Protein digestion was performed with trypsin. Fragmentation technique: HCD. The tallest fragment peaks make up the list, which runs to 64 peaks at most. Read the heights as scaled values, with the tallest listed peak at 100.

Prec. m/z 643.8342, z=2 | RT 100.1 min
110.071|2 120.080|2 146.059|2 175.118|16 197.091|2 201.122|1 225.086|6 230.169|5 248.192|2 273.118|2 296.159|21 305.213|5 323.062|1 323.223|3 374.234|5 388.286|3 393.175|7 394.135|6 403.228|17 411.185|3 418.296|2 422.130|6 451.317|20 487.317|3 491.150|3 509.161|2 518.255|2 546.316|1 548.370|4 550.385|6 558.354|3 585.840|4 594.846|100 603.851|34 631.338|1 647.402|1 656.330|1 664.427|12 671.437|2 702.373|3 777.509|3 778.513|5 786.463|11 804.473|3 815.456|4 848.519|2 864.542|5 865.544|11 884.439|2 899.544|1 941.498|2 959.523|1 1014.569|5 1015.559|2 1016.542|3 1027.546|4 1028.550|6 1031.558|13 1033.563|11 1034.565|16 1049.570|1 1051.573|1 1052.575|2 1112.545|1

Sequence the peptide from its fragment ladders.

A neutral mass of 1285.654 Da follows from the precursor at m/z 643.8342 with charge 2+.

y ions, from the C-terminus, starting at water plus a proton (19.018):
y1 175.118: +156.100 = R
y3 403.228: +228.110 = a gap, perhaps D + L/I, or E + V, or M + P
y4 518.255: +115.027 = D
y5 631.338: +113.083 = L/I
y6 702.373: +71.035 = A
y7 815.456: +113.083 = L/I
From the last y ion up to MH+: 471.21 = S(+79.97) with the terminal +304.21

Stepping through the b ions from the N-terminus, beginning from a proton (1.007):
b? 656.330: +655.323 = a gap that this step does not resolve
b? 884.439: +228.109 = a gap, perhaps D + L/I, or E + V, or M + P
b? 1112.545: +228.106 = a gap, perhaps D + L/I, or E + V, or M + P
Last b -> MH+ - H2O (whole peptide): 156.11 = R

Combined: [TMTpro]-S[Phospho]LALD<228.106>R. These steps give only the mass of each gap. Read L as L or I.

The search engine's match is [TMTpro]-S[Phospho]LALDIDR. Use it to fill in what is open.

228.106 Da is ID, whose residues add up to 228.111.
Peptide mass: 1285.660 Da (calculated).

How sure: high
Assigned peaks: y1 = 175.12; y3 = 403.23; y4 = 518.26; y5 = 631.34; y6 = 702.37; y7 = 815.46; b3 = 656.33; b5 = 884.44; b7 = 1112.55; y2-NH3 = 273.12; b2-H3PO4 = 487.32; b3-H3PO4 = 558.35; b4-H3PO4 = 671.44; b5-H3PO4 = 786.46; b6-H3PO4 = 899.54; b7-H3PO4 = 1014.57; precursor-H3PO4 2+ = 594.85; intact tag = 305.21